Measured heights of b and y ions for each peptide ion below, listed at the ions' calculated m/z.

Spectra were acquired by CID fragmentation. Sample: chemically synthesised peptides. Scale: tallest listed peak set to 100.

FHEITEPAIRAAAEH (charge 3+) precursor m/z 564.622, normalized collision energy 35
214.10/1 = y4++;
285.12/30 = y2;
285.13/30 = b2;
314.66/1 = b5++;
356.16/1 = y3;
379.18/1 = b6++;
384.21/1 = y7++;
414.18/13 = b3;
419.73/1 = y8++;
427.19/1 = y4;
463.22/1 = b8++;
468.26/25 = y9++;
498.23/1 = y5;
527.26/4 = b4;
532.78/2 = y10++;
583.30/10 = y11++;
597.82/1 = b10++;
628.31/1 = b5;
633.34/1 = b11++;
639.84/17 = y12++;
654.33/1 = y6;
668.85/1 = b12++;
704.36/100 = y13++;
704.37/100 = b13++;
757.35/6 = b6;
767.42/1 = y7;
768.89/21 = b14++;
772.89/1 = y14++;
838.45/1 = y8;
854.40/1 = b7;
925.44/1 = b8;
935.51/8 = y9;
1038.53/1 = b9;
1064.55/1 = y10;
1165.60/1 = y11;
1265.66/1 = b11;
1278.68/1 = y12;
1336.70/1 = b12;
1407.72/1 = y13;
1407.74/1 = b13

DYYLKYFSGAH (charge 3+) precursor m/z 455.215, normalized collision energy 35
156.08/16 = y1;
186.09/1 = y4++;
227.11/4 = y2;
259.62/1 = y5++;
279.10/11 = b2;
284.14/3 = y3;
341.15/6 = y6++;
342.17/12 = b5++;
371.17/10 = y4;
405.20/5 = y7++;
423.71/4 = b6++;
442.16/9 = b3;
461.74/11 = y8++;
497.24/3 = b7++;
518.24/4 = y5;
540.76/2 = b8++;
543.27/100 = y9++;
555.24/15 = b4;
569.27/5 = b9++;
604.78/2 = b10++;
624.81/2 = y10++;
681.30/5 = y6;
683.34/2 = b5;
809.39/1 = y7;
846.40/1 = b6;
922.48/1 = y8;
993.47/1 = b7

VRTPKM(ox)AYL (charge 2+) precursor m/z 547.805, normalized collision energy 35
256.18/17 = b2;
291.69/1 = b5++;
295.17/16 = y2;
357.22/20 = b3;
365.21/4 = b6++;
366.20/2 = y3;
369.70/1 = y6++;
400.73/22 = b7++;
420.22/1 = y7++;
454.28/2 = b4;
482.26/100 = b8++;
498.27/5 = y8++;
513.24/6 = y4;
582.37/39 = b5;
641.33/2 = y5;
729.41/20 = b6;
738.39/6 = y6;
800.44/19 = b7;
839.43/8 = y7;
963.51/1 = b8;
995.53/1 = y8

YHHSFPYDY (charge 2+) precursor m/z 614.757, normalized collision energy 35
182.08/2 = y1;
263.11/1 = b4++;
297.11/14 = y2;
301.13/6 = b2;
385.17/3 = b6++;
438.19/5 = b3;
460.17/3 = y3;
466.71/9 = b7++;
524.22/100 = b8++;
533.22/4 = y8++;
557.22/76 = y4;
672.29/54 = b5;
704.29/6 = y5;
769.34/4 = b6;
791.32/1 = y6;
928.38/4 = y7;
932.40/25 = b7;
1047.43/10 = b8;
1065.44/1 = y8

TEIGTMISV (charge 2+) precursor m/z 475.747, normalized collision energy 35
205.12/53 = y2;
231.10/1 = b2;
318.20/16 = y3;
344.18/2 = b3;
401.20/7 = b4;
449.24/5 = y4;
502.25/1 = b5;
607.31/1 = y6;
633.29/31 = b6;
720.40/11 = y7;
746.38/100 = b7;
833.41/68 = b8

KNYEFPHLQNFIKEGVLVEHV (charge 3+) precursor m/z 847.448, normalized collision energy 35
242.13/2 = y4++;
255.15/10 = y2;
348.21/1 = y6++;
384.19/18 = y3;
390.19/8 = b6++;
406.21/9 = b3;
441.24/4 = y8++;
483.26/18 = y4;
505.29/3 = y9++;
515.26/6 = b8++;
535.25/11 = b4;
561.83/9 = y10++;
579.29/6 = b9++;
596.34/19 = y5;
636.31/6 = b10++;
682.32/35 = b5;
695.41/16 = y6;
709.85/39 = b11++;
752.43/83 = y7;
756.41/10 = y13++;
766.39/82 = b12++;
779.37/83 = b6;
830.44/100 = b13++;
881.47/24 = y8;
881.49/24 = y15++;
916.43/24 = b7;
923.47/7 = b15++;
930.01/91 = y16++;
1003.55/60 = y17++;
1009.57/56 = y9;
1029.52/39 = b8;
1029.54/39 = b17++;
1068.07/26 = y18++;
1079.08/65 = b18++;
1122.65/22 = y10;
1149.60/52 = y19++;
1157.57/23 = b9;
1206.62/100 = y20++;
1212.13/24 = b20++;
1269.72/2 = y11;
1271.62/2 = b10;
1383.76/5 = y12;
1418.69/6 = b11;
1531.77/2 = b12

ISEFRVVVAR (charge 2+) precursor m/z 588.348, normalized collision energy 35
175.12/5 = y1;
201.12/1 = b2;
246.16/2 = y2;
272.18/1 = y5++;
317.17/1 = b5++;
330.17/1 = b3;
345.22/5 = y3;
350.23/1 = y6++;
416.24/1 = b7++;
423.77/100 = y7++;
444.29/10 = y4;
465.77/1 = b8++;
477.23/1 = b4;
488.29/3 = y8++;
531.81/6 = y9++;
543.36/16 = y5;
633.34/5 = b5;
699.46/1 = y6;
732.40/3 = b6;
831.47/7 = b7;
846.53/1 = y7;
930.54/10 = b8;
975.57/1 = y8;
1001.58/23 = b9;
1062.61/1 = y9

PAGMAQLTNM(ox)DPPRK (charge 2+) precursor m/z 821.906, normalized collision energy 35
303.21/1 = y2;
357.16/1 = b4;
400.27/1 = y3;
428.20/1 = b5;
437.22/1 = y7++;
497.32/90 = y4;
544.28/1 = y9++;
556.25/2 = b6;
608.31/1 = y10++;
612.35/1 = y5;
643.83/1 = y11++;
669.34/3 = b7;
709.35/1 = y12++;
737.86/1 = y13++;
748.85/3 = b14++;
759.38/2 = y6;
770.39/3 = b8;
773.38/1 = y14++;
873.42/2 = y7;
884.43/1 = b9;
974.47/3 = y8;
1031.46/1 = b10;
1087.56/2 = y9;
1146.49/100 = b11;
1215.61/1 = y10;
1243.54/1 = b12;
1286.65/1 = y11;
1340.60/1 = b13;
1417.69/1 = y12;
1474.71/1 = y13;
1496.70/1 = b14